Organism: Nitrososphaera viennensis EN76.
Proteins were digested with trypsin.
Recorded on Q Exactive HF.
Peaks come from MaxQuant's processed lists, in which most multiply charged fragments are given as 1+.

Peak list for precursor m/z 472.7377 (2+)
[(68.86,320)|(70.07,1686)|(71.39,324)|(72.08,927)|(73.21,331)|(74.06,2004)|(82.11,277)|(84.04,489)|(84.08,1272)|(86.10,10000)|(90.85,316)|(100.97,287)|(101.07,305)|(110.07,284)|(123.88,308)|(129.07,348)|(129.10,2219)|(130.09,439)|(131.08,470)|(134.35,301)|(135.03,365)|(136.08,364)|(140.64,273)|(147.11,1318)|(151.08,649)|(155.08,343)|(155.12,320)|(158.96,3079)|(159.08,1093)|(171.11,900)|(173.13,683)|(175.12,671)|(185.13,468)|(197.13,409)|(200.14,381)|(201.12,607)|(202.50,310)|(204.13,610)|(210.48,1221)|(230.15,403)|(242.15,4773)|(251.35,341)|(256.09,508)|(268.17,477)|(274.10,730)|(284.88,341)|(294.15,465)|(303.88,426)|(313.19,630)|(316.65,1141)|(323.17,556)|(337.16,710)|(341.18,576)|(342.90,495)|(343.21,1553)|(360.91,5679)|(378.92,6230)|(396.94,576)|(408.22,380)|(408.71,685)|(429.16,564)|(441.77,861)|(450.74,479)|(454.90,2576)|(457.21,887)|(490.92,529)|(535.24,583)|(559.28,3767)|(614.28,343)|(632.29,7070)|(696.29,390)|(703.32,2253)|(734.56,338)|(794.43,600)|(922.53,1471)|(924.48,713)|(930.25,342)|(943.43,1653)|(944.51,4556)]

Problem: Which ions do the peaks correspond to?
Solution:
mz,ion
147.11,y1 +K
204.13,y2 +G
535.24,y5 +SDE
632.29,y6 +P
316.65,y6(2+)
703.32,y7 +A
408.71,y8(2+) +L
129.07,b2 +AG
242.15,b3 +L
313.19,b4 +A
129.10,y1-H2O
130.09,y1-NH3
614.28,y6-H2O
101.07,a2
429.16,internal-PSDE
70.07,imm(P)
84.04,imm(E-H2O)
84.08,imm(K-NH3)
86.10,imm(L/I)

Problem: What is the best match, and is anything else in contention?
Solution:
1. AGLAPSDEGK (confident)

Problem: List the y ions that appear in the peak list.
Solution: y1, y2, y5, y6, y7 and y8.

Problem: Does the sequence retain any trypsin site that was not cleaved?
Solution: None.

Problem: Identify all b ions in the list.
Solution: b2, b3 and b4.